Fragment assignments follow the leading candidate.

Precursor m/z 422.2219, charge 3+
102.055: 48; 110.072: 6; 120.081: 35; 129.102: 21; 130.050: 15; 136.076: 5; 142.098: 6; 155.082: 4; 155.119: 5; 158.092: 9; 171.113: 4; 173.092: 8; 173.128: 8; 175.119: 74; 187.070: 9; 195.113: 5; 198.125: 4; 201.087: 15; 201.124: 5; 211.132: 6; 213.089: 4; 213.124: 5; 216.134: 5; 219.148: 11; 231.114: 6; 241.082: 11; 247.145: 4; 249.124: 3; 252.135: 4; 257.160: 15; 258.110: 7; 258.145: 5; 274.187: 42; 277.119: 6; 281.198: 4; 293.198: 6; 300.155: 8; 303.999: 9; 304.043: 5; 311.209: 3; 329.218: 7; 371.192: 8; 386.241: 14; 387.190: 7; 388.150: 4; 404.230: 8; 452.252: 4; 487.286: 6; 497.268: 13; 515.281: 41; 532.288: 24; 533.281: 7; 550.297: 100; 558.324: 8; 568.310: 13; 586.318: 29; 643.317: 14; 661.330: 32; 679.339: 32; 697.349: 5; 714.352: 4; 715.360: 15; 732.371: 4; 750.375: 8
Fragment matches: 102.055: imm. E, 120.081: imm. F, 158.092: y1-NH3, 171.113: int LG, 173.092: int EA-CO, 173.128: int SL-CO, 175.119: y1, 187.070: int GE, 198.125: b2-H2O, 201.087: int EA, 201.124: int SL, 211.132: y3++, 216.134: b2, 219.148: int FV-CO, 247.145: int FV, 249.124: int EF-CO, 257.160: y2-NH3, 258.110: int GEA, 258.145: b5++, 274.187: y2, 277.119: int EF, 300.155: int LGE, 311.209: b3-H2O, 329.218: b3, 371.192: int LGEA, 386.241: b4, 404.230: y3-NH3, 487.286: a5, 497.268: b5-H2O, 515.281: b5, 532.288: y4-H2O, 550.297: y4, 558.324: a6, 568.310: b6-H2O, 586.318: b6, 661.330: y5-H2O, 679.339: y5, 697.349: b7-H2O, 715.360: b7, 732.371: y6-H2O, 750.375: y6
Ranking:
- KSLGEAEEFVR: near certain
Error: -1.6 ppm | Intensity explained: 81% | Bond coverage: 9 of 10

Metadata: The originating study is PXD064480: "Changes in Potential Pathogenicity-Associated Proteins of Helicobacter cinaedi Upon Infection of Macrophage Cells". The sample analysed here came from Helicobacter cinaedi CCUG 18818 = ATCC BAA-847. Recorded for this sample: strain: ATCC BAA-847. Proteolysis was carried out with trypsin. Instrument: Q Exactive HF.